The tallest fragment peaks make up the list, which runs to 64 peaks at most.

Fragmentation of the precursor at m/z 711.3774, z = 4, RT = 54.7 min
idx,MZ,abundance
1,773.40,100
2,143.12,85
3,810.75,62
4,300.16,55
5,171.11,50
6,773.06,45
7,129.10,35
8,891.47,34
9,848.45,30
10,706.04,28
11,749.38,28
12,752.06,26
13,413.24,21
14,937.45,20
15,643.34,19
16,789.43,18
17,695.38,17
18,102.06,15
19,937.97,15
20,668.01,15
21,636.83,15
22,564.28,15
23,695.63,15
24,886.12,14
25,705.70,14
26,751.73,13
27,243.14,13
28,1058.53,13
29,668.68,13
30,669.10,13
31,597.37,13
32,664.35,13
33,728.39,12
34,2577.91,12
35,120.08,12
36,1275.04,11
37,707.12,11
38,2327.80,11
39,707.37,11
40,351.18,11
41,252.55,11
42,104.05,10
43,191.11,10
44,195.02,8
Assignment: GLELLAMLKEDSEKLAAESLHELM(ox)R, 99%
PTMs: oxidation on M24
Formula: C122H208N32O41S2
Monoisotopic mass: 2841.4616 Da
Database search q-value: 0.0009
What each peak is:
| m/z | ion |
|---|---|
| 102.06 | imm. E |
| 104.05 | imm. M |
| 143.12 | a2 |
| 171.11 | b2 |
| 243.14 | internal-LE |
| 300.16 | b3 |
| 351.18 | y5^2+ |
| 413.24 | b4 |
| 564.28 | y4 |
| 597.37 | b6 |
| 643.34 | y11^2+ |
| 668.01 | y17^3+ |
| 695.38 | precursor-CH4SO^4+ |
| 695.63 | precursor-CH4SO^4+ M+1 |
| 705.70 | y18^3+ |
| 706.04 | y18^3+ M+1 |
| 707.12 | precursor-NH3^4+ |
| 707.37 | y12^2+ |
| 749.38 | y19^3+ |
| 773.06 | y20^3+ |
| 773.40 | y20^3+ M+1 |
| 810.75 | y21^3+ |
| 848.45 | y22^3+ |
| 891.47 | y23^3+ |
| 937.45 | y16^2+ |

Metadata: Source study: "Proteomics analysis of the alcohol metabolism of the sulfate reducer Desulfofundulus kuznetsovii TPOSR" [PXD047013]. The sample derives from Desulfofundulus sp. TPOSR. Enzyme used for proteolysis: trypsin. The spectra come from Orbitrap Exploris 480, and fragmentation was by HCD.